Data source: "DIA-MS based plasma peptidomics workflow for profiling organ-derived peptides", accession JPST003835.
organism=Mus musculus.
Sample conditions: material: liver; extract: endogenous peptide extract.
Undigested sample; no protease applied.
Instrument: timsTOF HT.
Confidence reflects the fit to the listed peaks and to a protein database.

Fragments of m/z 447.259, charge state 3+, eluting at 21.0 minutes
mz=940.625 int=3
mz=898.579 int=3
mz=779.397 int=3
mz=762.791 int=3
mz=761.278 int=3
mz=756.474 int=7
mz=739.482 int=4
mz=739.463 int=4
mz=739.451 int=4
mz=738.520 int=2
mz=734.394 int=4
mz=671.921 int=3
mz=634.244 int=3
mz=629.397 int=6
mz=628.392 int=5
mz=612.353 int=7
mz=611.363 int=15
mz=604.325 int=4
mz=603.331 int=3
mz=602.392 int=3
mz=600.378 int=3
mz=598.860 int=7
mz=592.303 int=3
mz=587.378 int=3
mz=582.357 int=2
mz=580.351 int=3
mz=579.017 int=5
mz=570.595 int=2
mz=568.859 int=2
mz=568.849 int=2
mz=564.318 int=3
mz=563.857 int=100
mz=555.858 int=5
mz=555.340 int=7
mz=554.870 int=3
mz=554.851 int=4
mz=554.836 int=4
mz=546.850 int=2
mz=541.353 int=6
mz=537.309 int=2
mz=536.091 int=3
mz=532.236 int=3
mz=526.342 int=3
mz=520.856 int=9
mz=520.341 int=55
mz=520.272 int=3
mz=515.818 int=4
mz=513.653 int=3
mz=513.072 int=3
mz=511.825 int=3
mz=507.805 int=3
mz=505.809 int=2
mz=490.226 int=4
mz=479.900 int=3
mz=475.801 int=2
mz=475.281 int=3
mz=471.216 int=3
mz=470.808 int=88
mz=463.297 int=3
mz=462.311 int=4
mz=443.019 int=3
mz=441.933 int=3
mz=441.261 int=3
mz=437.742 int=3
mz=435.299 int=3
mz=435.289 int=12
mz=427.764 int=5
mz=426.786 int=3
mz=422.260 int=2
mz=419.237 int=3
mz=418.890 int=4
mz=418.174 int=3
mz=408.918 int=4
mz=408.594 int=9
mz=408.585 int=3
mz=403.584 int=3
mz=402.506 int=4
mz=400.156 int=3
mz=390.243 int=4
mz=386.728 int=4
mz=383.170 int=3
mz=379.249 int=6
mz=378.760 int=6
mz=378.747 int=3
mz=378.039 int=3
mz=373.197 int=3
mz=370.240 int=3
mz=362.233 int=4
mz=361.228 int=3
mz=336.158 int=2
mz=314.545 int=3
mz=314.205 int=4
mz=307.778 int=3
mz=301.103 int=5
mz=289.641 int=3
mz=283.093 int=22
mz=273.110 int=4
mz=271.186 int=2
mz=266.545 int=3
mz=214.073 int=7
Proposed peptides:
1. CAGAPALPLRSKR 0.90
Modifications: none
Calculated mass: 1338.7554 Da
Explained intensity: 20%
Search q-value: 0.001
Protein match: Uncharacterized protein (Gm4200, Q8K1Z2)
Position in protein: 63-75
Species: Mus musculus
Observed mass: 1338.755 Da
Residues the ladder does not order: C1-G3, A4-P5, P8-R10, S11-R13
Identified fragments:
| m/z | ion |
|---|---|
| 370.240 | y10 3+ |
| 378.747 | y6 2+ |
| 390.243 | y3 |
| 435.289 | y7 2+ |
| 441.261 | precursor-H2O 3+ |
| 470.808 | y8 2+ |
| 554.851 | y10 2+ |
| 739.463 | y6-NH3 |
| 756.474 | y6 |